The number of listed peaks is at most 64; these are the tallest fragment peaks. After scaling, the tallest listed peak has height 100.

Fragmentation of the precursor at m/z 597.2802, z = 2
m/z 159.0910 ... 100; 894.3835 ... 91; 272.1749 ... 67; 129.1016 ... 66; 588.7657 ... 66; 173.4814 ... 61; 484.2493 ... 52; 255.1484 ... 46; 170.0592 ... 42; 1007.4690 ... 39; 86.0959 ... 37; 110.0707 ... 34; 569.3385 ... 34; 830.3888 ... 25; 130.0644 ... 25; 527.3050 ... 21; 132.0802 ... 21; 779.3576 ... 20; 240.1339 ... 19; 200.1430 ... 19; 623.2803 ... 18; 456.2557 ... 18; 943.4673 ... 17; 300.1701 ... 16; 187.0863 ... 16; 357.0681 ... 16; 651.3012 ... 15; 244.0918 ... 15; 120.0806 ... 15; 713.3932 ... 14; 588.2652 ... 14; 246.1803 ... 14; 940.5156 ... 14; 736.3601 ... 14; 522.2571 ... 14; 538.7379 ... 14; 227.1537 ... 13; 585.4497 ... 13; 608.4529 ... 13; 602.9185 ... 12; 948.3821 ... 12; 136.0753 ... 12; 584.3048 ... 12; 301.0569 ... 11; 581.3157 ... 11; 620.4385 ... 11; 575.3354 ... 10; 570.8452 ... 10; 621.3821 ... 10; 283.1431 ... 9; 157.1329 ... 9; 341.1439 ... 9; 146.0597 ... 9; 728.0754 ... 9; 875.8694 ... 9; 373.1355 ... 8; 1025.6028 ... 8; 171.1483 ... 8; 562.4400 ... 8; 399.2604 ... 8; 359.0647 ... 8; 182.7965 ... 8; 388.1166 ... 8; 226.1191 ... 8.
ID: WLDQEM[Oxidation]EKV
Probability correct: 99%
Molecular formula: C52H80N12O18S
Explained intensity: 39%
Backbone bonds with an ion: 7 of 8
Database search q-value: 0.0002
Source protein: Kinesin-like protein KIF7 (KIF7, Q2M1P5)
Position in protein: 914-922
Organism: Homo sapiens
Stretches of unproven order: M6-E7
Peak labels: 159.0910: Imm-W; 894.3835: y7; 272.1749: a2; 588.7657: prec-NH3++; 1007.4690: y8; 86.0959: Imm-L/I; 830.3888: y7-CH4SO; 779.3576: y6; 943.4673: y8-CH4SO; 300.1701: b2; 651.3012: y5; 246.1803: y2; 522.2571: y4; 538.7379: b8++; 948.3821: b7; 373.1355: internal-DQE

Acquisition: Origin (species): Homo sapiens. Sample details: run type: fraction series; strain: SK-N-MC expressing HLA-A*02:01; material: cells; health: Ewing sarcoma; treatment: interferon gamma; dose: 100 IU/mL; time: 24 h; extract: HLA class I peptides (bb7.2 immunoprecipitation); fraction: 1. The spectra come from peptides that were not subjected to protease digestion. MS/MS on Orbitrap Fusion, fragmentation by HCD.